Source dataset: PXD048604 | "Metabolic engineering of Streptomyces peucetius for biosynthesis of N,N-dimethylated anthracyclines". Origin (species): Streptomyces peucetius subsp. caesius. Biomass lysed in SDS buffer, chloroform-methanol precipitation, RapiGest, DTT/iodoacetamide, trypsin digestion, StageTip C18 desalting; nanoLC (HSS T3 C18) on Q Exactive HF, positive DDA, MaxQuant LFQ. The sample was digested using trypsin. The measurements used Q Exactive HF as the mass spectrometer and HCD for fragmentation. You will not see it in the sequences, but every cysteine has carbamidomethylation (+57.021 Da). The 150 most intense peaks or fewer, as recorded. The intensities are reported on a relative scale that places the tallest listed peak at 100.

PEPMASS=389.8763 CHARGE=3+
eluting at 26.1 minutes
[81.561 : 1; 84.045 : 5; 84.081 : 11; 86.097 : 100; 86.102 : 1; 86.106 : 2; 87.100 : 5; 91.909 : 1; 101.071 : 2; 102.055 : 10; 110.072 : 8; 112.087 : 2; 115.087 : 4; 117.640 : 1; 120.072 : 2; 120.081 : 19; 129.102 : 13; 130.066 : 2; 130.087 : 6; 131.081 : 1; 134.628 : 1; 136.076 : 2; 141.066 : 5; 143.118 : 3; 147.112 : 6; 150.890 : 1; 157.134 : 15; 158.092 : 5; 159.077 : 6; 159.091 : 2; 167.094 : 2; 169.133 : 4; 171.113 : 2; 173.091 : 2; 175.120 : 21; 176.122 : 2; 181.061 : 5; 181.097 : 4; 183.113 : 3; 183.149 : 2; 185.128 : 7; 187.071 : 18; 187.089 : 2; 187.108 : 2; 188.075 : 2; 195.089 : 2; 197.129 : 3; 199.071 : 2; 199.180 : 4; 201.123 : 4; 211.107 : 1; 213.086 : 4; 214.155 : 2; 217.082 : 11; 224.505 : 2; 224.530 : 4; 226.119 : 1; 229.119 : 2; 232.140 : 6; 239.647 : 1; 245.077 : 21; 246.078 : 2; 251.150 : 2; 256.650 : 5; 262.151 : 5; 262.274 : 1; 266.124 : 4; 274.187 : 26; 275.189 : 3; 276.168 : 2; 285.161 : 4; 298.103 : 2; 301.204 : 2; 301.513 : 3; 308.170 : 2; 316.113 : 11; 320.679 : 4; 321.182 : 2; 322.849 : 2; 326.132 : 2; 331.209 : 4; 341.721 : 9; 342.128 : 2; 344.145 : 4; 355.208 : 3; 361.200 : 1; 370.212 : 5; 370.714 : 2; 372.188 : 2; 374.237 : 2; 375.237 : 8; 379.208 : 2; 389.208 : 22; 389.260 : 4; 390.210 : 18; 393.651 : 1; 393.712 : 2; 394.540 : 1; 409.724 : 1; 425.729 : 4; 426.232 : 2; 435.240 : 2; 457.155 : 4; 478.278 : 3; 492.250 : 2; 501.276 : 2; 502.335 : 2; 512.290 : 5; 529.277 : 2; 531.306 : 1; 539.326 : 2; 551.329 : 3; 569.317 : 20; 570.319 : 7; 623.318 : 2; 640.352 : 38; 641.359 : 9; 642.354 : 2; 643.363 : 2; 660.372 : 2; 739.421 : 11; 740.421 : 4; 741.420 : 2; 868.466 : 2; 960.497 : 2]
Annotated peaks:
84.045: Imm-E-H2O
86.097: Imm-L/I
87.100: Imm-L/I M+1
102.055: Imm-E
110.072: Imm-H
112.087: Imm-R-NH3
143.118: internal-VA-CO
157.134: a2
158.092: y1-NH3
159.077: internal-AD-CO
167.094: internal-GH-CO
171.113: internal-VA
175.120: y1
176.122: y1 M+1
183.113: internal-LS-H2O
185.128: b2
187.071: internal-AD
188.075: internal-AD M+1
195.089: internal-GH
201.123: internal-LS
211.107: internal-EV-H2O
217.082: internal-DE-CO
229.119: internal-EV
245.077: internal-DE
246.078: internal-DE M+1
251.150: internal-HL
256.650: y4²⁺
262.151: y2
266.124: internal-AGH
285.161: y5²⁺
298.103: internal-ADE-H2O
308.170: internal-GHL
316.113: internal-ADE
320.679: y6²⁺
321.182: y6²⁺ M+1
326.132: internal-DEV-H2O
344.145: internal-DEV
370.212: y7²⁺
370.714: y7²⁺ M+1
375.237: y3
379.208: internal-AGHL
425.729: y8-H2O²⁺
426.232: y8-H2O²⁺ M+1
492.250: y9²⁺
512.290: y4
569.317: y5
570.319: y5 M+1
623.318: y6-NH3
640.352: y6
641.359: y6 M+1
739.421: y7
740.421: y7 M+1
741.420: y7 M+2
868.466: y8
Best match: IADEVAGHLSR
Match confidence: 99%
Formula: C49H82N16O17 | Explained intensity: 61% | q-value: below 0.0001 | Residues whose order the peaks leave open: I1-A2